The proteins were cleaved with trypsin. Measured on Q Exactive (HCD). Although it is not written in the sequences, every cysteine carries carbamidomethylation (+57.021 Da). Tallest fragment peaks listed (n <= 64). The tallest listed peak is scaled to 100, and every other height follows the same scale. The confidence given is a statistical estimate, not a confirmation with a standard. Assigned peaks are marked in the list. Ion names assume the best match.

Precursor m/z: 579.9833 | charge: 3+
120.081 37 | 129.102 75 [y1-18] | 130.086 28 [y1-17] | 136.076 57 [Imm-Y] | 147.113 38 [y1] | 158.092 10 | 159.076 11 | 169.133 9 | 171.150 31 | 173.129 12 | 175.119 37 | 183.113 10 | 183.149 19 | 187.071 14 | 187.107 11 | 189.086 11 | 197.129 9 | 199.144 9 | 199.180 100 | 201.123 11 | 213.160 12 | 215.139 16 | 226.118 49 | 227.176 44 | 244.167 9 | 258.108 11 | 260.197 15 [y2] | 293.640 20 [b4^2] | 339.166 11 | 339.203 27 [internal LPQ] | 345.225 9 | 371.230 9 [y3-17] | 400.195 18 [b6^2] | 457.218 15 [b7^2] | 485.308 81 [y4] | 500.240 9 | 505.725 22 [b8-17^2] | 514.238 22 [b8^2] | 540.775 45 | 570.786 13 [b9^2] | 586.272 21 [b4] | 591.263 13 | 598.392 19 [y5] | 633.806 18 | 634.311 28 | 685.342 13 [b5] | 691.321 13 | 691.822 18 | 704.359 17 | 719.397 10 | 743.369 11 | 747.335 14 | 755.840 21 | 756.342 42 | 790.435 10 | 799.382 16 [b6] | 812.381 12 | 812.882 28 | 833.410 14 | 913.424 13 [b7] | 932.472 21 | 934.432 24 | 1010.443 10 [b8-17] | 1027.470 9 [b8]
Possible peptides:
- HRYEVNNNLLPQIK	almost certain, 99%
Modified residues: none
Molecular formula: C77H124N24O22
Monoisotopic mass: 1736.9322 Da
Precursor mass error: -2.4 ppm
Bond coverage: 9 of 13
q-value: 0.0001
Precursor neutral mass: 1736.928 Da
Stretches of unproven order: H1-E4, P11-Q12